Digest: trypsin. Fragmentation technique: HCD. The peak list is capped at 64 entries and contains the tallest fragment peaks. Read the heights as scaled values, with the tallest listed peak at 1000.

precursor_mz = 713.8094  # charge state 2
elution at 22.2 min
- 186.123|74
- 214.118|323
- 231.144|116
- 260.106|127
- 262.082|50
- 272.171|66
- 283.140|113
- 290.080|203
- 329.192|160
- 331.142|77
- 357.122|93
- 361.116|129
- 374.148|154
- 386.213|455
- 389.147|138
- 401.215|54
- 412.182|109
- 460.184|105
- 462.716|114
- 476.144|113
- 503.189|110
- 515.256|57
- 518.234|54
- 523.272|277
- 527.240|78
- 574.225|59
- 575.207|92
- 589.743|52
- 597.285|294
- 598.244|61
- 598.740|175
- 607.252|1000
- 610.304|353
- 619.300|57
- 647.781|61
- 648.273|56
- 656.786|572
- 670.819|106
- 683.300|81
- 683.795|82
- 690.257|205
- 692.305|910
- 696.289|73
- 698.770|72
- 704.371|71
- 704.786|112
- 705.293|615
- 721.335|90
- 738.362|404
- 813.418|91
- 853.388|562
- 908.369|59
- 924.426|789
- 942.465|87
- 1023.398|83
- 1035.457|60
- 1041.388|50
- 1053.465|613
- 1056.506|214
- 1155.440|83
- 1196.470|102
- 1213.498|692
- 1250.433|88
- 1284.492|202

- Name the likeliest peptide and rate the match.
  (+43.01)-AVC(+57.02)EADQSHGGPR
Est. probability: 0.99

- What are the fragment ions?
  a2+ (186.123) | b2+ (214.118) | int. VC(+57.02) (260.106) | y2+ (272.171) | int. C(+57.02)E (290.080) | y3+ (329.192) | int. C(+57.02)EA (361.116) | b3+ (374.148) | y4+ (386.213) | int. VC(+57.02)E (389.147) | int. VC(+57.02)EA (460.184) | y9++ (462.716) | int. C(+57.02)EAD (476.144) | b4+ (503.189) | y10-H2O++ (518.234) | y5+ (523.272) | y10++ (527.240) | b5+ (574.225) | y11-H2O++ (598.244) | y11-NH3++ (598.740) | y11++ (607.252) | y6+ (610.304) | y12-H2O++ (647.781) | y12-NH3++ (648.273) | y12++ (656.786) | precursor-NH3++ (705.293) | y7-NH3+ (721.335) | y7+ (738.362) | y8+ (853.388) | y9+ (924.426) | b9-H2O+ (1023.398) | y10-H2O+ (1035.457) | y10+ (1053.465) | b11+ (1155.440) | y11-NH3+ (1196.470) | y11+ (1213.498)

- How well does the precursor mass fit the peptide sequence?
  The deviation from the calculated m/z of 713.8100 is -0.9 ppm.

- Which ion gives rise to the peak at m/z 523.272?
  The ion y5+ accounts for m/z 523.272: the last 5 residues (HGGPR), charge 1+.